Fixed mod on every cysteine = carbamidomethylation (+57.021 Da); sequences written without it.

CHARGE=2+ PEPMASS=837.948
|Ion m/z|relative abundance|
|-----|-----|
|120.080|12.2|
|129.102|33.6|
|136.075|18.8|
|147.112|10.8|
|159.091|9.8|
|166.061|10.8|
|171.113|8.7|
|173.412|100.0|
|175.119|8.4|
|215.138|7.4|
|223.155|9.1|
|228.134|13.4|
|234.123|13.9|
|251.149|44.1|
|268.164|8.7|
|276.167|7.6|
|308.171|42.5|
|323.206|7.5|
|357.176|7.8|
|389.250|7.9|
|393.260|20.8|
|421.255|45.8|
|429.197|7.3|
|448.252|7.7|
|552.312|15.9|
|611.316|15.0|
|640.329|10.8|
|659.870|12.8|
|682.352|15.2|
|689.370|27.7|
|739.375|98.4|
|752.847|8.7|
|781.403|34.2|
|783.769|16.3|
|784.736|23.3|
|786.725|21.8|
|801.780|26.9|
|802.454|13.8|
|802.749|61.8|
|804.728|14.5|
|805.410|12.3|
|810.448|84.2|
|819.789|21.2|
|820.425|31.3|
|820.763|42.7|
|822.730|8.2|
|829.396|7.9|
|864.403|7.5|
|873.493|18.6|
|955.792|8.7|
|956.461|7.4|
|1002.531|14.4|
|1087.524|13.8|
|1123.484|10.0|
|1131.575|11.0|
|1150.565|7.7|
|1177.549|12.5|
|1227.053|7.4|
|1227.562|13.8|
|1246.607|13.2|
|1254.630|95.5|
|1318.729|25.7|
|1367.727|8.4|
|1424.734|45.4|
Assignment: LHGLPEQFLYGTATK
P(correct): 90%
Could also be: none close
Modified residues: none
Elemental formula: C78H119N19O22
Theoretical neutral mass: 1673.8777 Da
Source protein: DNA topoisomerase 2-beta (TOP2B, Q02880)
Residues: 698-712
Species: Homo sapiens
Order taken from the database: P5-L9, Y10-T14
Fragment ions: 147.112 -> y1, 640.329 -> y6, 1254.630 -> y11, 1367.727 -> y12, 1424.734 -> y13, 781.403 -> y14 2+, 251.149 -> b2, 308.171 -> b3, 421.255 -> b4, 129.102 -> y1-H2O, 223.155 -> a2, 393.260 -> a4, 268.164 -> GLP internal, 120.080 -> imm F, 136.075 -> imm Y

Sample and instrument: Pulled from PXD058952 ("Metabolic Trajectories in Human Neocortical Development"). The biological material was derived from Homo sapiens. Proteins were digested with trypsin. Mass spectrometer: Orbitrap Fusion. Fragmentation method: HCD.